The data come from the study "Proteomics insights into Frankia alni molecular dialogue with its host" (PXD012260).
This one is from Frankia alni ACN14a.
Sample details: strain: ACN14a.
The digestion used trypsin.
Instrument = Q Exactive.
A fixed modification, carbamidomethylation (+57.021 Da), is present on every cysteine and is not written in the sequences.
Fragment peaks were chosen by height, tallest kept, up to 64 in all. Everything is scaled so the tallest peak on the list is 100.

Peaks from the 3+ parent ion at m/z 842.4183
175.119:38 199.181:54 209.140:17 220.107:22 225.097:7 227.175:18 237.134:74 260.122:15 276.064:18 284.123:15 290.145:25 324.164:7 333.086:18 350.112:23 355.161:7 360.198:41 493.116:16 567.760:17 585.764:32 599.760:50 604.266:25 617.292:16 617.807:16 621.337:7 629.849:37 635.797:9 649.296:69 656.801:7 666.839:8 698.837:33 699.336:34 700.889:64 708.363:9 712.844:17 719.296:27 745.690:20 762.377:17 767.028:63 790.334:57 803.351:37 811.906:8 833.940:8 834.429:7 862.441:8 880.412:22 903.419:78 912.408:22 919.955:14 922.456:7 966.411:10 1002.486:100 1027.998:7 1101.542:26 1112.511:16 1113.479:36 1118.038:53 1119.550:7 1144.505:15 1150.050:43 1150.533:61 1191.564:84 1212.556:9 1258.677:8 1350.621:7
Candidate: LLPM[Oxidation]TDDRVETHVVIADEDGQR, high
PTMs: oxidation on M4
Formula: C105H173N31O39S
Calculated mass: 2524.2228 Da
Precursor mass error: +4.1 ppm
Intensity explained: 40%
Cleavages seen: 12 of 21
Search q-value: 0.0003
Protein: 2-phospho-L-lactate transferase (FRAAL1260, Q0RR99)
Protein's organism: Frankia alni
Order not fixed by the main ion series: P3-M4, T5-D6, R8-H12, E18-D19, G20-Q21
Peak assignments:
- 175.12: y1
- 199.18: a2
- 227.18: b2
- 360.20: y3
- 604.27: y5
- 635.80: b11-NH3++
- 712.84: b12++
- 719.30: y6
- 762.38: b13++
- 767.03: y20+++
- 790.33: y7
- 811.91: b14++
- 862.44: y15++
- 903.42: y8
- 919.96: y16++
- 1002.49: y9
- 1028.00: y18++
- 1101.54: y10
- 1118.04: y20-CH4SO++
- 1150.05: y20++